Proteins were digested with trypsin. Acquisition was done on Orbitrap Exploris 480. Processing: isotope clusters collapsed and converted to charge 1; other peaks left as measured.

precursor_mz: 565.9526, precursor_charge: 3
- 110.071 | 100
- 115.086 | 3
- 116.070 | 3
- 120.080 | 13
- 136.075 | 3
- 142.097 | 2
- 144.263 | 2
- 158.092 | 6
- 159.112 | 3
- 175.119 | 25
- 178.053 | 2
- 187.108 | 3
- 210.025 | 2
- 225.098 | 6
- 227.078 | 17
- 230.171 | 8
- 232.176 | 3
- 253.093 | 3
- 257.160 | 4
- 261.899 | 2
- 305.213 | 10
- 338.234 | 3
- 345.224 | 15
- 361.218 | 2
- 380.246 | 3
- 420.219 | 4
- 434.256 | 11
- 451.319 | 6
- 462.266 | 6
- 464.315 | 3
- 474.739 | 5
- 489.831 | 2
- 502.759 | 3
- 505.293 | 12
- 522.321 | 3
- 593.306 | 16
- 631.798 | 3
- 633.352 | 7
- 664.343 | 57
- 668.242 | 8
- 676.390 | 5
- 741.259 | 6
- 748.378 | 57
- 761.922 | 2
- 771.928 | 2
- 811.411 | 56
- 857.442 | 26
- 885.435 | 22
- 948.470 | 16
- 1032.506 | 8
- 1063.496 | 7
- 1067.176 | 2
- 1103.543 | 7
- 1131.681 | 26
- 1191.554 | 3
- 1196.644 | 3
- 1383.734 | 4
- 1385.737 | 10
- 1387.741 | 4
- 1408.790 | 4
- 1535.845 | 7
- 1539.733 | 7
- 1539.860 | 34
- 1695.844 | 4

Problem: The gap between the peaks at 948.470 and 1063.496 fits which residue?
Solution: Gap: 115.026 | Match: aspartate (D) | Residue mass: 115.027

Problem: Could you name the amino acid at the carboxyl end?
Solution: R (arginine).

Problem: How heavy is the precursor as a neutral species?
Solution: In daltons, 1694.836, from (m/z − 1.00728) × 3.

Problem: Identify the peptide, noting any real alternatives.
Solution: (+304.21)-EAQDHFAMTSVR 0.99

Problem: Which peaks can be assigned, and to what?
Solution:
110.071 imm. H
120.080 imm. F
158.092 y1-17
159.112 internal SV-28
175.119 y1
187.108 internal SV
225.098 internal DH-28
253.093 internal DH
257.160 y2-17
305.213 tag ion
361.218 y3
434.256 b1
462.266 y4
474.739 y8^2+
505.293 b2
593.306 y5
631.798 y11^2+
633.352 b3
664.343 y6
748.378 b4
811.411 y7
857.442 a5
885.435 b5
948.470 y8
1032.506 b6
1063.496 y9
1103.543 b7
1191.554 y10
1695.844 p

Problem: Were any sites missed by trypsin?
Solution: Missed sites: 0.

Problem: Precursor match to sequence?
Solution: The calculated m/z comes out at 565.9530, for an error of -0.7 ppm.